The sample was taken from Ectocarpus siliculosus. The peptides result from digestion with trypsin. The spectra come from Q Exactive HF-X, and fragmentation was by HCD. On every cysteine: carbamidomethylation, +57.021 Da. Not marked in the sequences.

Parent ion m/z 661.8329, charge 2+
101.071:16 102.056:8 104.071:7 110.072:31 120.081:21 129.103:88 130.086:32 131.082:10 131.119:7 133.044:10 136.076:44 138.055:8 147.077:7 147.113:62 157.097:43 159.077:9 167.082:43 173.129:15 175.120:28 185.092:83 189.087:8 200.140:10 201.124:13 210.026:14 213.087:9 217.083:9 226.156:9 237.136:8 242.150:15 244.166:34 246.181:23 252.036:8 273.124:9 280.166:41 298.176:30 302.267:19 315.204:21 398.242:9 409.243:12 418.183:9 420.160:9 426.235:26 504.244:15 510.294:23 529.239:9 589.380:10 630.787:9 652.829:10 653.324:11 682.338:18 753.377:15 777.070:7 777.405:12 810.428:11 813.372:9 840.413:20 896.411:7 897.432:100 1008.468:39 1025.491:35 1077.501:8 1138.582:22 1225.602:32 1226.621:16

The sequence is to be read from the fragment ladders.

Converting the precursor at m/z 661.8329 (2+) to neutral mass gives 1321.651 Da.

Beginning at water plus a proton (19.018), read the y ions from the C-terminus:
y1 147.113: +128.095 = K
y2 246.181: +99.068 = V
y3 409.243: +163.062 = Y
y4 510.294: +101.051 = T
y6 682.338: +172.044 = tentatively D + G, order unknown
y7 753.377: +71.039 = A
y8 840.413: +87.036 = S
y9 897.432: +57.019 = G
y10 1025.491: +128.059 = Q
y11 1138.582: +113.091 = L/I
y12 1225.602: +87.020 = S
Step from the final y ion to the whole peptide (MH+): 97.06 = P

From a start of one proton (1.007), the b ions read from the N-terminal end:
b2 185.092: +184.085 = tentatively P + S, order unknown
b3 298.176: +113.084 = L/I
b4 426.235: +128.059 = Q
b 813.372: +387.137 = unidentified residues

Sequence with mass gaps: PSLQGSA<gap 172.044>TYVK. Each L may be isoleucine.

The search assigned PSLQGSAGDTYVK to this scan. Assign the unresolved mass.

The gap of 172.044 is GD, calculated 172.048.
The whole peptide comes to 1321.651 Da, against 1321.651 measured.

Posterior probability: 99%
What each peak is: y9 = 897.432; y1-H2O = 129.103; b2 = 185.092; y1 = 147.113; imm. Y = 136.076; b2-H2O = 167.082; a2 = 157.097; b3-H2O = 280.166; y10-NH3 = 1008.468; y10 = 1025.491; y12 = 1225.602; y1-NH3 = 130.086; b3 = 298.176; b4 = 426.235; y2 = 246.181; y4 = 510.294; y11 = 1138.582; y8 = 840.413; y6 = 682.338; imm. Q = 101.071; y7 = 753.377; internal SL-CO = 173.129; internal LQ = 242.150; y10-H2O^2 = 504.244; internal SL = 201.124; y3 = 409.243; prec-NH3^2 = 653.324; internal SA-CO = 131.082; prec-H2O^2 = 652.829; b9 = 813.372; internal SA = 159.077; a4 = 398.242; internal DT = 217.083; internal DT-CO = 189.087; b10-H2O = 896.411